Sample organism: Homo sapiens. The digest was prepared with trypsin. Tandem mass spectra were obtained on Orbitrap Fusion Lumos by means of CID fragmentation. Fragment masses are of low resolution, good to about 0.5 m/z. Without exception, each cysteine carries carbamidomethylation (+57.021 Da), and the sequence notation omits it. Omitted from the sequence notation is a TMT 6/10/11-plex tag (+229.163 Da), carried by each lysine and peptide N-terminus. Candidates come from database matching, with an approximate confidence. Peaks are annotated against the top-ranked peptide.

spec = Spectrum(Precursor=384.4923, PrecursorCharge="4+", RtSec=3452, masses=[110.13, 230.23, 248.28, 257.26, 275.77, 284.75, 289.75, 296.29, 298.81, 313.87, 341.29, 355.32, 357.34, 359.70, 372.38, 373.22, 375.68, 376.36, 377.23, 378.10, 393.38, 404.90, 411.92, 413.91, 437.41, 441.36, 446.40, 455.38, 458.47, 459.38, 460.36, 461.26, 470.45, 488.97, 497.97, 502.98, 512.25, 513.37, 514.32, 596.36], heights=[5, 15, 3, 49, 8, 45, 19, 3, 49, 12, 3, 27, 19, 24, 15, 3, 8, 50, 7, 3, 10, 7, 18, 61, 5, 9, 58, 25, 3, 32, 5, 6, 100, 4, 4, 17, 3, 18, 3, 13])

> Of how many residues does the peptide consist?
Number of residues: 10.

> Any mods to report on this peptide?
No modifications to list.

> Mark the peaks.
y1 +K = 376.36, y2 +H = 513.37, y2²⁺ = 257.26, y4²⁺ +SI = 357.34, y5²⁺ +L = 413.91, y6²⁺ +L = 470.45, y7³⁺ +H = 359.70, b2 +AA = 372.38, b3 +S = 459.38, b3²⁺ = 230.23, b4 +H = 596.36, b4²⁺ = 298.81, b5²⁺ +L = 355.32, b6²⁺ +L = 411.92, b7²⁺ +S = 455.38, b3-H2O = 441.36, b7-H2O²⁺ = 446.40, b8-H2O²⁺ = 502.98, y3²⁺ or y6³⁺ = 313.87, immonium H = 110.13, b2 iso1 = 373.22, y1 iso1 = 377.23, b3 iso1 = 460.36, y2 iso1 = 514.32

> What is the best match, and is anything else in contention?
AASHLLSIHK (firm)

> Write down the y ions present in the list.
y1, y2, y4, y5, y6 and y7.

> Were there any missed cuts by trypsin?
None were missed.

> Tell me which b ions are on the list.
b2, b3, b4, b5, b6 and b7.

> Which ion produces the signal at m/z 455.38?
Peak at m/z 455.38, assigned b7²⁺: the first 7 residues (AASHLLS), charge 2+.